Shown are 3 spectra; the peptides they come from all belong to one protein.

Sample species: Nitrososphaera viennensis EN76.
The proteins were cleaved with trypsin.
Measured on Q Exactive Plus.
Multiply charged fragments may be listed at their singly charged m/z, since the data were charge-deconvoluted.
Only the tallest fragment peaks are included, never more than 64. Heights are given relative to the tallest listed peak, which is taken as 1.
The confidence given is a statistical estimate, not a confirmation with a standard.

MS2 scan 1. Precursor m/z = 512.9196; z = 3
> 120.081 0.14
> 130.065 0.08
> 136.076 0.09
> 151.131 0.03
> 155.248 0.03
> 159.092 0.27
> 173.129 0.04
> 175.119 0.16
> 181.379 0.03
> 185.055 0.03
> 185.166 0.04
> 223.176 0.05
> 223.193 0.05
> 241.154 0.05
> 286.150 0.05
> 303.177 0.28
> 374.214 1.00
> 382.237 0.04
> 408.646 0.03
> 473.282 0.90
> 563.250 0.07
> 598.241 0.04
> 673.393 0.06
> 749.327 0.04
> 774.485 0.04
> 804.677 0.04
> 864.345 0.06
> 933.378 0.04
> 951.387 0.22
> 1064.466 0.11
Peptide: KGDDFWDSLVAGAR
Confidence: very high
Lower-ranked matches: none in contention
Identified fragments: 175.119 [y1]; 303.177 [y3]; 374.214 [y4]; 473.282 [y5]; 673.393 [y7]; 563.250 [b5]; 749.327 [b6]; 864.345 [b7]; 951.387 [b8]; 1064.466 [b9]; 286.150 [y3-NH3]; 933.378 [b8-H2O]; 120.081 [F immonium]; 159.092 [W immonium]

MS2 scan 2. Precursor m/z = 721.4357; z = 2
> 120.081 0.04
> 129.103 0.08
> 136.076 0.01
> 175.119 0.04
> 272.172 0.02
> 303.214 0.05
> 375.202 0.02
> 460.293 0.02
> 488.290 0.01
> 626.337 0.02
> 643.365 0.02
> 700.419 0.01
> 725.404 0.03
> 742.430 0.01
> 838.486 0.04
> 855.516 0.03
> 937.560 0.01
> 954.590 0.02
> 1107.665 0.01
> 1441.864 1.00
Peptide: FGLGLVIVSQRPR
Confidence: very high
Lower-ranked matches: none in contention
Identified fragments: 175.119 [y1]; 272.172 [y2]; 643.365 [y5]; 742.430 [y6]; 855.516 [y7]; 954.590 [y8]; 375.202 [b4]; 488.290 [b5]; 626.337 [y5-NH3]; 725.404 [y6-NH3]; 838.486 [y7-NH3]; 937.560 [y8-NH3]; 1107.665 [y10-NH3]; 460.293 [a5]; 1441.864 [precursor]; 120.081 [F immonium]

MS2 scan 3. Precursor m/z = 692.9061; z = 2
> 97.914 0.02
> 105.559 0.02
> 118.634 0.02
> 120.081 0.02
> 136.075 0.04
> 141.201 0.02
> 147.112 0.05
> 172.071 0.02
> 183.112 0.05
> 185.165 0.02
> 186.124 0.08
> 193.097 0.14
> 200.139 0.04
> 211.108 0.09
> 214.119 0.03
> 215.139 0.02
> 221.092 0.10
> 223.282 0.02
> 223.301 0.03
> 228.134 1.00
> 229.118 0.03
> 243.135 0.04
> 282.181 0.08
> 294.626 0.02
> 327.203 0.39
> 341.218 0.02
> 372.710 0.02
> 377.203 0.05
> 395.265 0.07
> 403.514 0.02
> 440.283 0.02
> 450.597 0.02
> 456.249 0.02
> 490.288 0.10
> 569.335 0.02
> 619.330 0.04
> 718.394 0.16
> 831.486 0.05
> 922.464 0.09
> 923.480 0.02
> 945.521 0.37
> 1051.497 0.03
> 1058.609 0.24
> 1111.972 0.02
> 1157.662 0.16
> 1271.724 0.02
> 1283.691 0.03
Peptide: INVINLVELTEK
Confidence: very high
Lower-ranked matches: none in contention
Identified fragments: 147.112 [y1]; 377.203 [y3]; 490.288 [y4]; 619.330 [y5]; 718.394 [y6]; 831.486 [y7]; 945.521 [y8]; 1058.609 [y9]; 1157.662 [y10]; 1271.724 [y11]; 228.134 [b2]; 327.203 [b3]; 440.283 [b4]; 211.108 [b2-NH3]; 200.139 [a2]; 186.124 [internal NV-CO]; 214.119 [internal NV]; 215.139 [internal LT]; 229.118 [internal VE]; 243.135 [internal EL]; 341.218 [internal INL]

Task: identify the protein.
DUF87 domain-containing protein (NVIE_016830, A0A060HKE9).

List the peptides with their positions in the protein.
KGDDFWDSLVAGAR (253-266), INVINLVELTEK (313-324), FGLGLVIVSQRPR (401-413).

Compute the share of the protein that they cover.
Coverage by residue: 39 of 521 (7%).